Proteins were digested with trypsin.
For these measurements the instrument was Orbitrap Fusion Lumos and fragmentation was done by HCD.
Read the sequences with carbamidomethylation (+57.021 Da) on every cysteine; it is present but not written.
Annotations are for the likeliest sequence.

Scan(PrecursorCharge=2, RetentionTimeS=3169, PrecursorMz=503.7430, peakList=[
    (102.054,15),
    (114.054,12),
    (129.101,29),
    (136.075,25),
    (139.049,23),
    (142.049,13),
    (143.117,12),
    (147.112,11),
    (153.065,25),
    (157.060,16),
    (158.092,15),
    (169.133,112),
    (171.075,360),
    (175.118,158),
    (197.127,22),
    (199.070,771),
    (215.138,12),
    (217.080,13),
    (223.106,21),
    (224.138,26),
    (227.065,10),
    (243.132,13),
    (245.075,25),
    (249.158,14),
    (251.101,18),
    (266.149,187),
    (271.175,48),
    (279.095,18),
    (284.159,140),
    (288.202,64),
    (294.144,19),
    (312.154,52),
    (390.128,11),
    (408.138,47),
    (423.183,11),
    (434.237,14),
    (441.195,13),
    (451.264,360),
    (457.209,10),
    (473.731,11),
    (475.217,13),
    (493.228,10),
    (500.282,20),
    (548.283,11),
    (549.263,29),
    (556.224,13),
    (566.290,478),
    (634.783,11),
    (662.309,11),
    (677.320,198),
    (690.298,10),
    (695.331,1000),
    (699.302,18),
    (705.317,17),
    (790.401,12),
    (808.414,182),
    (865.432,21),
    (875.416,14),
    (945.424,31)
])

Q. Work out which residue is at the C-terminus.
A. That is arginine (R).

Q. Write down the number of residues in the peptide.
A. A total of 8 residues.

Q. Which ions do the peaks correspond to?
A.
102.054	imm E
114.054	a1
136.075	imm Y
142.049	b1
158.092	y1-NH3
171.075	a2
175.118	y1
199.070	b2
215.138	LE-CO internal
217.080	ED-CO internal
227.065	ED-H2O internal
243.132	LE internal
245.075	ED internal
251.101	DY-CO internal
271.175	y2-NH3
279.095	DY internal
284.159	a3
288.202	y2
294.144	b3-H2O
312.154	b3
390.128	EDY-H2O internal
408.138	EDY internal
423.183	b4-H2O
434.237	y3-NH3
441.195	b4
451.264	y3
548.283	y4-H2O
549.263	y4-NH3
556.224	b5
566.290	y4
677.320	y5-H2O
695.331	y5
790.401	y6-H2O
808.414	y6
865.432	y7

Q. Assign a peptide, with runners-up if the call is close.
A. (+26.02)-DGLEDYIR
Estimated confidence: strong